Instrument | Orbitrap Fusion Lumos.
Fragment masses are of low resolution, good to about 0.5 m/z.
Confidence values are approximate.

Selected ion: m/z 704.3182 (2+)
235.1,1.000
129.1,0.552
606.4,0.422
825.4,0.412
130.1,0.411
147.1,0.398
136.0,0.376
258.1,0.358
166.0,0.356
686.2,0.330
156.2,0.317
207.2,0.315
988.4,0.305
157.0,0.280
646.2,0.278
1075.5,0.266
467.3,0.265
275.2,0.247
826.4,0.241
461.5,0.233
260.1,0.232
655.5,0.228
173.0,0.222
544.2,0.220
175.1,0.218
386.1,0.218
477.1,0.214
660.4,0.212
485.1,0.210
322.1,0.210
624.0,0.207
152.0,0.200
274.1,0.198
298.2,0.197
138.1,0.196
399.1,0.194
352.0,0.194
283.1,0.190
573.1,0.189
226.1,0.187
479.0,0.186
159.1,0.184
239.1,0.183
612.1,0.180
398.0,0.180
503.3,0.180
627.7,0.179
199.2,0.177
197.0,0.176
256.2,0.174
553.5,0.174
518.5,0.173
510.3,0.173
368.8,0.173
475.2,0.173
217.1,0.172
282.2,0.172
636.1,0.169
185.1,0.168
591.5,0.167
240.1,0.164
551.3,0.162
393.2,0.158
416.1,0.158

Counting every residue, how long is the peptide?
Peptide length = 12 residues.

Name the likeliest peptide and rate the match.
PHSYPALS(ph)AEQK
Posterior probability: 95%

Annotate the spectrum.
129.1 = y1-H2O, 136.0 = imm(Y), 147.1 = y1, 207.2 = a2, 217.1 = b2-H2O, 235.1 = b2, 275.2 = y2, 322.1 = b3, 467.3 = b4-H2O or b8++, 475.2 = y4, 485.1 = b4, 544.2 = y5-H3PO4, 655.5 = parent-H3PO4++, 825.4 = y8-H3PO4, 988.4 = y9-H3PO4, 1075.5 = y10-H3PO4

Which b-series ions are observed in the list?
b2, b3 and b4.

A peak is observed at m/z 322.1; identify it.
The ion at m/z 322.1 is b3, corresponding to the first 3 residues (PHS), charge 1+.